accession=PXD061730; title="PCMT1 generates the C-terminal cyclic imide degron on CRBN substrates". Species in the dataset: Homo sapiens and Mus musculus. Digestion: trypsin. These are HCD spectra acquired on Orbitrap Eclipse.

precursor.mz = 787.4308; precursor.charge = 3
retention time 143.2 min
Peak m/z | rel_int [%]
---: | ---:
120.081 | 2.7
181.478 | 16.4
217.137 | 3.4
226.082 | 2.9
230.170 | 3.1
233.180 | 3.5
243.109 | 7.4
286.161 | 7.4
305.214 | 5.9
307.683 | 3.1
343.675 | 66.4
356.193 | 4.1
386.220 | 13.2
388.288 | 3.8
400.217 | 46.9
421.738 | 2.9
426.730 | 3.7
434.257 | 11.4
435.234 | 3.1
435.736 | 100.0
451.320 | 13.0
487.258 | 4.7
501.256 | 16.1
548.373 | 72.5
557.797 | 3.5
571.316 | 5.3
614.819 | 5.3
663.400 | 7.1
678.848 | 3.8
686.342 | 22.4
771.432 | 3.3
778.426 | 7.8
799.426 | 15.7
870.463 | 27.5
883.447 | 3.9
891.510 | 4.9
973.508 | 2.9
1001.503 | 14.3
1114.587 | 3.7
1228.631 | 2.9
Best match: (+304.21)-EHDLAMINQLLDDPK(+304.21)
Probability: 99%
Elemental formula: C91[13C]14H172N22[15N]4O32S
Monoisotopic mass: 2359.2703 Da
Precursor error: +0.1 ppm
Bond coverage: 14 of 14
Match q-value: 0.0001
Precursor neutral mass: 2359.271 Da
Order not fixed by the main ion series: none
Annotation: 243.11 [internal NQ]; 286.16 [b2(2+)]; 305.21 [cleaved tag]; 343.68 [b3(2+)]; 356.19 [internal INQ]; 400.22 [b4(2+)]; 426.73 [b5-H2O(2+)]; 434.26 [b1]; 435.74 [b5(2+)]; 451.32 [y1]; 501.26 [b6(2+)]; 548.37 [y2]; 557.80 [b7(2+)]; 571.32 [b2]; 614.82 [b8(2+)]; 663.40 [y3]; 678.85 [b9(2+)]; 686.34 [b3]; 771.43 [a4]; 778.43 [y4]; 799.43 [b4]; 870.46 [b5]; 891.51 [y5]; 973.51 [a6]; 1001.50 [b6]; 1114.59 [b7]; 1228.63 [b8]